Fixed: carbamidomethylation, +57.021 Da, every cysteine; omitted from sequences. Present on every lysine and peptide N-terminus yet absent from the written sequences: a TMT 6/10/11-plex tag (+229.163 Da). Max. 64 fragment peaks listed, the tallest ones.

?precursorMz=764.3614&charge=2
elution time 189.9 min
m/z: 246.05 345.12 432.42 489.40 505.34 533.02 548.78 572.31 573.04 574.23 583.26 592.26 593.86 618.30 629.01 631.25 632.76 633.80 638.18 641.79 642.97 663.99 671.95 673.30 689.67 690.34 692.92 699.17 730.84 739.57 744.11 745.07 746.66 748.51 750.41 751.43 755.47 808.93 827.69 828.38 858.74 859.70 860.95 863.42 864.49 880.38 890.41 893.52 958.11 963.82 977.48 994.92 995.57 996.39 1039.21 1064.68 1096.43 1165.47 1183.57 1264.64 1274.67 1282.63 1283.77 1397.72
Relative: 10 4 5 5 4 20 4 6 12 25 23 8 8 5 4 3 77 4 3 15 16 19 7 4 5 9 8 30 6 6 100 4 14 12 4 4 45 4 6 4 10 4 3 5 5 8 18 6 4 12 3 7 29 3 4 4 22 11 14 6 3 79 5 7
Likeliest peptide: VCEDFDTSVNL (99%)
Mods: only the fixed ones; Molecular formula: C62[13C]4H103N14[15N]O24S; Calculated monoisotopic mass: 1526.7126 Da; Precursor neutral mass: 1526.708 Da
Annotated peaks: y2 at 246.05 | y3 at 345.12 | b2 at 489.40 | y5 at 533.02 | b3 at 618.30 | y6-NH3 at 631.25 | precursor-H2O^2+ at 755.47 | b5 at 880.38 | b6-H2O at 977.48 | b6 at 995.57 | b6 isotope at 996.39 | b7 at 1096.43 | b8-H2O at 1165.47 | b8 at 1183.57 | b9-H2O at 1264.64 | b9 at 1282.63 | b9 isotope at 1283.77

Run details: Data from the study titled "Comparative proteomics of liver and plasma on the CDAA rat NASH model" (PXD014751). The sample originates from Rattus norvegicus. Experimental condition: strain: Han Wistar (RjHan:WI); time: 12 weeks on diet; diet: CDAA and CSAA animals mixed in one TMT plex. The protease used was trypsin. Instrument = Orbitrap Fusion Lumos; fragmentation = CID. MS2 resolution: low (0.5 m/z tolerance).